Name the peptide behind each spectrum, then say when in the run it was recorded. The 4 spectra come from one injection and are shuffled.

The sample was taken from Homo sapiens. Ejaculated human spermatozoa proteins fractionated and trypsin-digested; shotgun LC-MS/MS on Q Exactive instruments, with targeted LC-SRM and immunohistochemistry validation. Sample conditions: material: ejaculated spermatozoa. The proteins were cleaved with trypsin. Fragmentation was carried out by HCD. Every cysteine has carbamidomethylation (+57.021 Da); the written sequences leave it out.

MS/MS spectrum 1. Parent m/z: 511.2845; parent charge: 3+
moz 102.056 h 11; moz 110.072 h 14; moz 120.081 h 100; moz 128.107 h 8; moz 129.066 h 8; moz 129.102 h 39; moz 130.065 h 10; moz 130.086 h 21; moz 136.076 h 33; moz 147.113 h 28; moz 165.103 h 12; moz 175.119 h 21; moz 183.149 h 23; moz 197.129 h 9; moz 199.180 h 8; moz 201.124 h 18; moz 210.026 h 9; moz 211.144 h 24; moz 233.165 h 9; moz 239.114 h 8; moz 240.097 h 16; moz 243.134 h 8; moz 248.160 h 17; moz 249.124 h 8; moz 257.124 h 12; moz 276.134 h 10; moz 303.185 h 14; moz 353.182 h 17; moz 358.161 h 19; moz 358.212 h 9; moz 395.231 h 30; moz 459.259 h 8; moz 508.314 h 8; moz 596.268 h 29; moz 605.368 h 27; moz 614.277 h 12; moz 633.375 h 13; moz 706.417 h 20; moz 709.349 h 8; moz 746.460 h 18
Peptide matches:
1. QQLEDIVTPIFTK 0.99
Fragment annotation: 147.113: y1+, 248.160: y2+, 395.231: y3+, 508.314: y4+, 605.368: y5+, 303.185: y5++, 706.417: y6+, 257.124: b2+, 614.277: b5+, 129.102: y1-H2O+, 130.086: y1-NH3+, 239.114: b2-H2O+, 240.097: b2-NH3+, 353.182: b3-NH3+, 596.268: b5-H2O+, 709.349: b6-H2O+, 183.149: internal PI-CO, 201.124: internal VT, 211.144: internal PI, 243.134: internal LE, 249.124: internal FT, 358.161: internal LED, 358.212: internal PIF, 459.259: internal TPIF, 102.056: immonium E, 120.081: immonium F
Recorded at 47.9 min

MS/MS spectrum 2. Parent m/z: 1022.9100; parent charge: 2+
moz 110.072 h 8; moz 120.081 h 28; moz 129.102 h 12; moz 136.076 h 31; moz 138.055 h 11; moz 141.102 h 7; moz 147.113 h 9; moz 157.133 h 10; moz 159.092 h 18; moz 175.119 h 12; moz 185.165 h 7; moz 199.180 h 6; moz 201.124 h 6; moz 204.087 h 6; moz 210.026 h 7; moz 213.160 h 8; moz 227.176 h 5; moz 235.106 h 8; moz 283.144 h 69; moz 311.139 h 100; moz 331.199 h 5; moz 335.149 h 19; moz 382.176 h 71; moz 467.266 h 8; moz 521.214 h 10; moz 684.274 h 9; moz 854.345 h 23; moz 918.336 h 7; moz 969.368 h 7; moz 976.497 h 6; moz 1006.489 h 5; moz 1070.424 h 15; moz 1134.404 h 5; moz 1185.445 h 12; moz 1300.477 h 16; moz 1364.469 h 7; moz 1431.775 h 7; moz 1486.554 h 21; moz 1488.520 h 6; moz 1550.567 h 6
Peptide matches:
1. FYAIWDDTDSM(ox)YGECR 0.99
Fragment annotation: 175.119: y1+, 335.149: y2+, 521.214: y4+, 684.274: y5+, 918.336: y7+, 1134.404: y9+, 1364.469: y11+, 1550.567: y12+, 311.139: b2+, 382.176: b3+, 854.345: y7-CH4SO+, 969.368: y8-CH4SO+, 1070.424: y9-CH4SO+, 1185.445: y10-CH4SO+, 1300.477: y11-CH4SO+, 1486.554: y12-CH4SO+, 283.144: a2+, 235.106: internal YA, 120.081: immonium F, 136.076: immonium Y, 159.092: immonium W
Recorded at 45.2 min

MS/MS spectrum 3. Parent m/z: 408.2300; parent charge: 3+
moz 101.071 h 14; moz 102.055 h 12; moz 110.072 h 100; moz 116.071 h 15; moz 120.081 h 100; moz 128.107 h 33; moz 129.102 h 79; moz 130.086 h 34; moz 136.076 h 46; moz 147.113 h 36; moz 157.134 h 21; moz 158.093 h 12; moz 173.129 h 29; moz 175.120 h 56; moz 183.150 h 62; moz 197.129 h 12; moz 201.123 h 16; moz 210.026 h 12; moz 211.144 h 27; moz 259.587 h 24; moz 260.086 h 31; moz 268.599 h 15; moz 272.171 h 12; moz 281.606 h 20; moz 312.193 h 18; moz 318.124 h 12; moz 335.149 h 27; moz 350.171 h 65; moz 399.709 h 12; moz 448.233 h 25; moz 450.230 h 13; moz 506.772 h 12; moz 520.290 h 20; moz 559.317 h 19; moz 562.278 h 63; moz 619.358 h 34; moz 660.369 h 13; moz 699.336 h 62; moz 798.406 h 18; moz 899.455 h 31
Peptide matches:
1. LPITVHNICR 0.99
Fragment annotation: 175.120: y1+, 335.149: y2+, 448.233: y3+, 562.278: y4+, 699.336: y5+, 350.171: y5++, 798.406: y6+, 399.709: y6++, 899.455: y7+, 450.230: y7++, 506.772: y8++, 211.144: b2+, 158.093: y1-NH3+, 318.124: y2-NH3+, 183.150: a2+, 173.129: internal TV-CO, 201.123: internal TV, 312.193: internal PIT, 110.072: immonium H
Recorded at 26.1 min

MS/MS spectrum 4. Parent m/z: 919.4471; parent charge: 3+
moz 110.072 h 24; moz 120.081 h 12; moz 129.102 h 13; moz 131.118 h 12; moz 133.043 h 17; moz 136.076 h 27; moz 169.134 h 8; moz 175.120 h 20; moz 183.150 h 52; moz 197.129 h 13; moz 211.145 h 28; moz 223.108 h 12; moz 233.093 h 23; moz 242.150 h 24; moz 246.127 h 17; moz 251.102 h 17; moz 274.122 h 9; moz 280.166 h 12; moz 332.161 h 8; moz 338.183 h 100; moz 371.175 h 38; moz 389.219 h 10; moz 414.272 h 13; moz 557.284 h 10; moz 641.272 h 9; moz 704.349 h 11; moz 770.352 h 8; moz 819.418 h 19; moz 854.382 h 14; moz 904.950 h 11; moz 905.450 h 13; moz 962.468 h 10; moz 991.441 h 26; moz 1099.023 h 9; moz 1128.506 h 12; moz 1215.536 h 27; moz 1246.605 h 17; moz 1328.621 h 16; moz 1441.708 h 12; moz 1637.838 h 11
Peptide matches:
1. YSVPLCIDGNPVLLSHHNVMGDYR 0.99
Fragment annotation: 175.120: y1+, 338.183: y2+, 641.272: y5+, 854.382: y7+, 991.441: y8+, 1128.506: y9+, 1215.536: y10+, 1328.621: y11+, 1441.708: y12+, 1637.838: y14+, 819.418: y14++, 904.950: y16++, 962.468: y17++, 1099.023: y19++, 251.102: b2+, 233.093: b2-H2O+, 332.161: b3-H2O+, 223.108: a2+, 169.134: internal VP-CO, 183.150: internal PL-CO, 197.129: internal VP, 211.145: internal PL, 246.127: internal LC-CO, 274.122: internal LC, 371.175: internal PLC, 110.072: immonium H, 133.043: immonium C(cam), 136.076: immonium Y, 905.450: y16++ iso1
Recorded at 44.2 min